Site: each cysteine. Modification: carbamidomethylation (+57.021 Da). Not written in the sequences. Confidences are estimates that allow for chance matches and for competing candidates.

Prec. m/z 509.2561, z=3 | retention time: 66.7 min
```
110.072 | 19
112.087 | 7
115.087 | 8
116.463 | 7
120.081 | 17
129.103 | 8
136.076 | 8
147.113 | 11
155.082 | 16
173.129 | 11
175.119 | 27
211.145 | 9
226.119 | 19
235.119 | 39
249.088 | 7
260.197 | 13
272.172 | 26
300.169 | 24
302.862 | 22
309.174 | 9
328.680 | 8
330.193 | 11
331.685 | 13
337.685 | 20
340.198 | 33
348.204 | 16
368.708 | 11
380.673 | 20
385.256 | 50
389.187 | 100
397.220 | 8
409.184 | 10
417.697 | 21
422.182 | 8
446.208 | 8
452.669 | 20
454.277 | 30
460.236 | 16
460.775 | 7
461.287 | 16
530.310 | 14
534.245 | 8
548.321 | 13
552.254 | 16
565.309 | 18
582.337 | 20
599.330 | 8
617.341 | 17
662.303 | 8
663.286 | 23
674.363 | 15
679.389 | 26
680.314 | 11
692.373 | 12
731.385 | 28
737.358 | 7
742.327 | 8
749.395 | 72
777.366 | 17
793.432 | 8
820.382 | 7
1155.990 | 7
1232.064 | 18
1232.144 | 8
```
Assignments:
- imm. H, 110.07
- imm. R-17, 112.09
- internal GP, 155.08
- y1, 175.12
- internal PL, 211.15
- internal PQ, 226.12
- b2, 235.12
- b6-18^2, 309.17
- b3-18, 330.19
- b7-18^2, 337.69
- y6-98^2, 340.20
- b3, 348.20
- y7-98^2, 368.71
- y6-17^2, 380.67
- y3, 385.26
- y6^2, 389.19
- y8-98^2, 397.22
- y7-17^2, 409.18
- y7^2, 417.70
- y8^2, 446.21
- y4-98, 454.28
- b4, 461.29
- b5-18, 530.31
- y4-18, 534.25
- b5, 548.32
- y4, 552.25
- y5-98, 582.34
- b6-18, 617.34
- y5-18, 662.30
- y5-17, 663.29
- b7-18, 674.36
- y6-98, 679.39
- y5, 680.31
- b7, 692.37
- b8-18, 731.39
- b8, 749.40
- y6, 777.37
- y8-98, 793.43
Possible sequences:
* HPLLSSGGPQS[Phospho]PLR, 0.99
Chemical formula: C63H105N20O22P | Calculated monoisotopic mass: 1524.7450 Da | Intensity explained: 72% | Protein match: Calmodulin-regulated spectrin-associated protein 3 (CAMSAP3, Q9P1Y5) | Order not shown by the fragments: H1-P2, P12-L13

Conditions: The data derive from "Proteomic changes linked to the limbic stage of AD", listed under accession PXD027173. The biological material was derived from Homo sapiens. Recorded for this sample: material: brain tissue, entorhinal cortex; clinical group: Alzheimer's disease (Braak stage III-IV); extract: Fe(III)-IMAC phosphopeptide enrichment. Peptides were produced with trypsin as the protease. The fragmentation method was HCD, and the measurements were made on Q Exactive HF.